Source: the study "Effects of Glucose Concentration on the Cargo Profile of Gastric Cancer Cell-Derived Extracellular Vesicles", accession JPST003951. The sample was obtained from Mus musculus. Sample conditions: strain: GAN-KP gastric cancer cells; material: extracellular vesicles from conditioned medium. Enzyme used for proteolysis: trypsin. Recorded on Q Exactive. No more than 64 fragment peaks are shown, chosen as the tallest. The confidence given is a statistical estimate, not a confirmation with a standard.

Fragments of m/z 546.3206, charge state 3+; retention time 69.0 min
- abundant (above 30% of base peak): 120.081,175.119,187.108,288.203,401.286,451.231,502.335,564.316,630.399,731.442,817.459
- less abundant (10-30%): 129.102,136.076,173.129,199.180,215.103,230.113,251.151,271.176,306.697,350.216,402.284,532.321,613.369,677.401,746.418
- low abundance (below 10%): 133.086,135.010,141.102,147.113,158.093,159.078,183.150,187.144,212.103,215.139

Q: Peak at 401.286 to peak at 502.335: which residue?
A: Taking the difference yields 101.049, in agreement with threonine (T), residue mass 101.048.

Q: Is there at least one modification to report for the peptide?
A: No, there is none to report.

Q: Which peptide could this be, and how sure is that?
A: DVVHILSAATQTLLR, high

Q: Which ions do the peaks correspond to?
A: y1-NH3 (158.09), int SA (159.08), y1 (175.12), a2 (187.11), int TL-CO (187.14), int TQ-H2O (212.10), b2 (215.10), int TL (215.14), int TQ (230.11), int HI (251.15), y2-NH3 (271.18), y2 (288.20), y5-H2O^2+ (306.70), y3 (401.29), b4 (451.23), y4 (502.34), b5 (564.32), y5-NH3 (613.37), y5 (630.40), b6 (677.40), y6 (731.44), b7-H2O (746.42), b8-H2O (817.46)

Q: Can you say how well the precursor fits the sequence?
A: That is an error of +5.6 ppm, since the calculated m/z is 546.3175.